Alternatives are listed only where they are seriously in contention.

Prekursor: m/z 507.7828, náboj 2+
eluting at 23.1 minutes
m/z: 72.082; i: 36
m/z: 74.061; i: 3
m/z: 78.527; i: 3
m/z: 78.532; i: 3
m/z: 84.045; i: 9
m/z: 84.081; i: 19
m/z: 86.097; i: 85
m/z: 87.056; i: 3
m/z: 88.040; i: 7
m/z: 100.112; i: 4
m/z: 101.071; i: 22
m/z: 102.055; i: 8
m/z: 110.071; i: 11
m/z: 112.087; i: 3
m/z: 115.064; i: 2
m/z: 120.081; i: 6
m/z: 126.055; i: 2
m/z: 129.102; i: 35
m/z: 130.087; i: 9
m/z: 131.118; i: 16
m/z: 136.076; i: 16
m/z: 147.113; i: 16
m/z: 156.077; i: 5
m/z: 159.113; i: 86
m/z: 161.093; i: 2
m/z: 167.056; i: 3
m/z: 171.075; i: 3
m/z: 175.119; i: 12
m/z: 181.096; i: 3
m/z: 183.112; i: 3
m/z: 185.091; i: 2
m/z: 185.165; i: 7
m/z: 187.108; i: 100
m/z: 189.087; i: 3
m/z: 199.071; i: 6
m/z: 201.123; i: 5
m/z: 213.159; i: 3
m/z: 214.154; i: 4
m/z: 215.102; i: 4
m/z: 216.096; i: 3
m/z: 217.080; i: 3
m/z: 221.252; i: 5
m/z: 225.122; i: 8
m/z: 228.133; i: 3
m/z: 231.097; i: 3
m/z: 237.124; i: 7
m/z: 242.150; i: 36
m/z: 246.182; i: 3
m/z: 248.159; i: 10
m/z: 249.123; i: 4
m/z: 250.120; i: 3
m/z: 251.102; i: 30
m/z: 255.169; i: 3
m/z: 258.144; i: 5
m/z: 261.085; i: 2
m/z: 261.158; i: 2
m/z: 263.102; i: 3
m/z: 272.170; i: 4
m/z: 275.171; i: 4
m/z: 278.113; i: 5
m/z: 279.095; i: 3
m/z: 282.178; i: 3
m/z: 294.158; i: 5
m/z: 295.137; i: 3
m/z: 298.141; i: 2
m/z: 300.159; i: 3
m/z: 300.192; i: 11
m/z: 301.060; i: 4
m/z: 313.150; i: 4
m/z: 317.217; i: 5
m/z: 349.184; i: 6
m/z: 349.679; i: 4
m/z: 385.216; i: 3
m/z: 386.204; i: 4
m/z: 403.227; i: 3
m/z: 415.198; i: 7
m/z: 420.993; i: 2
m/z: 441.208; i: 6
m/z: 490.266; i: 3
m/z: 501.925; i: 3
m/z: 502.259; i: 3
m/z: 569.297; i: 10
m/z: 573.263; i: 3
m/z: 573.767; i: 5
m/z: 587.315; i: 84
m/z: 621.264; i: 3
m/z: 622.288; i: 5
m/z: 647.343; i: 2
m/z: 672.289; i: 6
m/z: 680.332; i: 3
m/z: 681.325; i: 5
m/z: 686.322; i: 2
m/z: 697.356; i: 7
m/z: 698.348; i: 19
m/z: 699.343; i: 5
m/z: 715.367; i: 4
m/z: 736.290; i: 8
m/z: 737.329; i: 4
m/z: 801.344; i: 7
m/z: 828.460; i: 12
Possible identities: {"SVLQPSQQK": "99%"}
Theoretical neutral mass: 1013.5506 Da | Bond coverage: 7 of 8 | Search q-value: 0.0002 | Protein match: Nck-associated protein 1 (NCKAP1, Q9Y2A7) | Order not shown by the fragments: S1-V2
Identified fragments: [(72.082, "imm. V"), (84.045, "imm. Q-NH3"), (84.081, "imm. K-NH3"), (86.097, "imm. L/I"), (101.071, "imm. Q"), (129.102, "y1-H2O+"), (130.087, "y1-NH3+"), (147.113, "y1+"), (159.113, "a2+"), (185.091, "int PS"), (185.165, "int VL-CO"), (187.108, "b2+"), (213.159, "int VL"), (214.154, "int LQ-CO"), (216.096, "int SQ"), (237.124, "y4-NH3++"), (242.150, "int LQ"), (258.144, "y2-NH3+"), (275.171, "y2+"), (282.178, "b3-H2O+"), (294.158, "y5++"), (300.192, "b3+"), (313.150, "int QPS"), (349.184, "y6-H2O++"), (349.679, "y6-NH3++"), (386.204, "y3-NH3+"), (403.227, "y3+"), (441.208, "int QPSQ"), (490.266, "y4+"), (569.297, "y5-H2O+"), (587.315, "y5+"), (697.356, "y6-H2O+"), (698.348, "y6-NH3+"), (715.367, "y6+"), (828.460, "y7+")]

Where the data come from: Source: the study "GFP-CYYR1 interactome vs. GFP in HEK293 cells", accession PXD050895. Organism of origin: Homo sapiens. Experimental condition: strain: HEK293; material: cell lysate; extract: GFP-Trap affinity pull-down. The peptides come from proteins digested with trypsin. Fragment spectra were generated by HCD and measured on Q Exactive HF-X.